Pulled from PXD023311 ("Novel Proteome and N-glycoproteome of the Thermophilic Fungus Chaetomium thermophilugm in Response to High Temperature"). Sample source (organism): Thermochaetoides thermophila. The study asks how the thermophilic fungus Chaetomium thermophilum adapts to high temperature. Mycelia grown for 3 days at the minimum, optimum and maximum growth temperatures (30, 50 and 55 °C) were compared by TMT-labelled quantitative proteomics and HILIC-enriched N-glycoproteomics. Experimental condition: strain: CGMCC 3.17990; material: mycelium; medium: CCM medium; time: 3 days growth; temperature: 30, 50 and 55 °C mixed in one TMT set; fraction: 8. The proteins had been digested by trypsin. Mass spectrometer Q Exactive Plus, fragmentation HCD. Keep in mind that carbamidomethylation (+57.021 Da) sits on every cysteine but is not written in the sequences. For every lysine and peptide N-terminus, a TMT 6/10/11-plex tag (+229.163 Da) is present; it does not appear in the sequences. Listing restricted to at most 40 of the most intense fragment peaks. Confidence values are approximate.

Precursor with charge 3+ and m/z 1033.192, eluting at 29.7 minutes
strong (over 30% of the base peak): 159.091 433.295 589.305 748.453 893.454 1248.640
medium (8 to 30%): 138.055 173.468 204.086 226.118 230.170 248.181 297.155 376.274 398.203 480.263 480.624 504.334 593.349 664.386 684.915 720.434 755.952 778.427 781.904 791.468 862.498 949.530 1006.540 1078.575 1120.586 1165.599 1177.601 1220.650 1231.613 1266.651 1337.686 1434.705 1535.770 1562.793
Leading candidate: SYIANDLNGAWTPQATSESNPFAGK (0.99)
PTMs: only the fixed ones
Molecular formula: C132[13C]8H211N33[15N]2O44
Matched intensity: 80%
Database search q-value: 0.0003
Observed mass: 3096.554 Da
Peak identities: {"immonium W": 159.091, "internal PQ": 226.118, "whole tag": 230.170, "internal PQA": 297.155, "y(1)": 376.274, "internal TPQA": 398.203, "y(2)": 433.295, "b(2)": 480.263, "y(3)": 504.334, "b(3)": 593.349, "b(4)": 664.386, "y(5)": 748.453, "b(5)": 778.427, "y(13)^2+": 781.904, "y(6)": 862.498, "b(6)": 893.454, "y(7)": 949.530, "b(7)": 1006.540, "y(8)": 1078.575, "b(8)": 1120.586, "y(9)": 1165.599, "b(9)": 1177.601, "a(10)": 1220.650, "b(10)-NH3": 1231.613, "b(10)": 1248.640, "y(10)": 1266.651, "y(11)": 1337.686, "b(11)": 1434.705, "b(12)": 1535.770, "y(13)": 1562.793}